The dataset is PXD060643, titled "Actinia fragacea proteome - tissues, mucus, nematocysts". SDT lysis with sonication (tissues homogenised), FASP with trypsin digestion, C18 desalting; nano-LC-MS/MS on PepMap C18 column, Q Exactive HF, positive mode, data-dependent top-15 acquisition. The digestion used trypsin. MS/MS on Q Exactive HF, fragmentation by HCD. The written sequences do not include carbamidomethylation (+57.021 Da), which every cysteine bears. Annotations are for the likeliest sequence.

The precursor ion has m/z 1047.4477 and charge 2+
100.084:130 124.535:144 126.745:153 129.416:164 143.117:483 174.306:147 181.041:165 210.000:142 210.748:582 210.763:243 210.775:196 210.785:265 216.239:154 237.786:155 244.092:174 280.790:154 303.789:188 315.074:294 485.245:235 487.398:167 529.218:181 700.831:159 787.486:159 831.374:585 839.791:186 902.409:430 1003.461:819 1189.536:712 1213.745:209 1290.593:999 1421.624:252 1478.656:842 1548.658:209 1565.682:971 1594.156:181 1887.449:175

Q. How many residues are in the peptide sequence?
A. Length: 18 residues.

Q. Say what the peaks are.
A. 485.245: y3 +YFR | 831.374: y6 +MNT | 902.409: y7 +A | 1003.461: y8 +T | 1189.536: y9 +W | 1290.593: y10 +T | 1421.624: y11 +M | 1478.656: y12 +G | 1565.682: y13 +S | 529.218: b5 | 1548.658: y13-NH3 | 143.117: a2 | 244.092: int(NE)

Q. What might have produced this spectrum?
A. GIDNESGMTWTAMNTYFR
How sure: 90%

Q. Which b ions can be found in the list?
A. b5.

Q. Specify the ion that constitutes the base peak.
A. m/z 1290.593, ion y10, the last 10 residues (TWTAMNTYFR), charge 1+.

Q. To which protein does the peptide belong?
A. Cytolysin tenebrosin-B (P30834, Actinia tenebrosa), residues 71 to 88.